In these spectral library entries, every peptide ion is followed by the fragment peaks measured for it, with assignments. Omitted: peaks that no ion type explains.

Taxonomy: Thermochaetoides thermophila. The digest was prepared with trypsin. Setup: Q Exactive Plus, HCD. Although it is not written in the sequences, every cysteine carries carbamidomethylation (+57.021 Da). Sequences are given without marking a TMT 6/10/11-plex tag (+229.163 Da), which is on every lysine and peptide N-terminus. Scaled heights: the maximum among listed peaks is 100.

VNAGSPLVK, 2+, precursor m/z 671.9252
230.170 100 cleaved tag
301.243 37 a1
329.238 58 b1
376.275 80 y1
415.285 5 a2
443.281 36 b2
475.343 24 y2
486.323 16 a3
514.317 27 b3
571.339 26 b4
588.427 6 y3
630.377 20 a5
640.360 6 b5-H2O
658.372 72 b5
662.921 25 precursor-H2O 2+
663.415 54 precursor-NH3 2+
685.479 97 y4
772.512 17 y5
829.534 43 y6
840.516 10 a7
868.509 35 b7
900.570 25 y7
939.577 7 a8
967.576 37 b8
997.587 5 y8-NH3
1014.614 65 y8
Confidence: 99%

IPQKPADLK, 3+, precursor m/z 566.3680
230.170 33 cleaved tag
315.259 20 a1
343.253 35 b1
376.275 5 y1
452.286 2 y8 3+
463.315 12 b4 2+
489.359 19 y2
547.355 1 b6 2+
583.376 6 PQK internal
604.386 4 y3
604.873 16 b7 2+
629.400 2 y7 2+
661.413 3 b8 2+
675.424 2 y4
677.926 100 y8 2+
772.478 31 y5
866.493 7 PQKPAD internal
Confidence: 99%